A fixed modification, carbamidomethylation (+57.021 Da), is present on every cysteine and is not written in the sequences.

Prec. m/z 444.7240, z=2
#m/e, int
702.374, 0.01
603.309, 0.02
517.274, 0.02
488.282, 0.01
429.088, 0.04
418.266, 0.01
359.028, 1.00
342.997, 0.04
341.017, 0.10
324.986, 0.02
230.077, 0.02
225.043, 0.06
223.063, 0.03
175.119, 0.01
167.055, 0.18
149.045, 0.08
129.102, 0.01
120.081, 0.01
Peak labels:
- 175.119: y_1 +R
- 488.282: y_4 +AIE
- 603.309: y_5 +D
- 702.374: y_6 +V
ID: ADVDAIER
Estimated confidence: fairly high
Could also be: none close
Error: -1.6 ppm
Intensity explained: 3%
Bonds covered: 4 of 7
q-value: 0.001
Source protein: Dihydroxy-acid dehydratase (ilvD, P9WKJ5)
Organism: Mycobacterium tuberculosis
Precursor neutral mass: 887.433 Da
Order taken from the database: A1-D2, A5-E7

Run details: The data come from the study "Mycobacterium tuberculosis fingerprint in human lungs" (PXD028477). Species listed for the study: Homo sapiens and Mycobacterium tuberculosis H37Rv. Proof-of-concept study testing whether pulmonary tuberculosis can be diagnosed from exhaled breath condensate (EBC) by detecting Mycobacterium tuberculosis lipids, lipoarabinomannan and proteins. Label-free proteomics compared individual EBCs from smear-positive adult TB patients and culture- or smear-positive children with healthy adults, healthy children and adults with bacterial pneumonia, and followed some children during anti-TB treatment. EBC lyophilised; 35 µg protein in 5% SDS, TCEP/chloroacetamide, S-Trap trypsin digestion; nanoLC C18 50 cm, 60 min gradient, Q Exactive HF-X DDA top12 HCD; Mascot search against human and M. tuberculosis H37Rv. Conditions of this sample: material: exhaled breath condensate; extract: total protein, trypsin digest. Proteins were cut into peptides with trypsin. The mass spectrometer was Q Exactive HF-X.